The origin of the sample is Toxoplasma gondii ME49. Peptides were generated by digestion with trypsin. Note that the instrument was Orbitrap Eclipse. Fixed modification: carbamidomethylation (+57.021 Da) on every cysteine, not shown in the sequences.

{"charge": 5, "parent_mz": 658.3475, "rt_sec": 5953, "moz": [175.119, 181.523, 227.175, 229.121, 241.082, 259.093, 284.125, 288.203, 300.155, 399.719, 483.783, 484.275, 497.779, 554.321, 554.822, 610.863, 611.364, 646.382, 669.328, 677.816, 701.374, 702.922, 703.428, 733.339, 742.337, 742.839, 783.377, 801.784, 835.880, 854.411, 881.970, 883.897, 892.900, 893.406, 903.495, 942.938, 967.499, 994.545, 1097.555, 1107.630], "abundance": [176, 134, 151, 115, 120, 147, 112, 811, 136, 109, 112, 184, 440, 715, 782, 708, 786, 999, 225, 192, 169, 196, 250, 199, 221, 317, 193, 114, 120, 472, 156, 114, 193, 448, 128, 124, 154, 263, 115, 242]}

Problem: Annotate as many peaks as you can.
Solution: 175.12 (y1 +R) | 288.20 (y2 +I) | 669.33 (y5 +HED) | 783.38 (y6 +N) | 854.41 (y7 +A) | 967.50 (y8 +I) | 677.82 (y11^2+ +EEE) | 742.34 (y12^2+ +E) | 892.90 (y15^2+ +DSV) | 227.18 (b2 +IL) | 701.37 (b6) | 399.72 (b7^2+ +P) | 994.55 (b9 +PV) | 497.78 (b9^2+) | 1107.63 (b10 +I) | 554.32 (b10^2+) | 610.86 (b11^2+ +L) | 646.38 (b12^2+ +A) | 702.92 (b13^2+ +L) | 733.34 (y12-H2O^2+) | 883.90 (y15-H2O^2+) | 229.12 (internal-VE) | 241.08 (internal-EE-H2O) | 259.09 (internal-EE) | 554.82 (b10^2+ iso1) | 611.36 (b11^2+ iso1) | 703.43 (b13^2+ iso1) | 742.84 (y12^2+ iso1)

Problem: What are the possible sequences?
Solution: ILAHHEPPVILALVDSVEEEEIANHEDIR
How sure: secure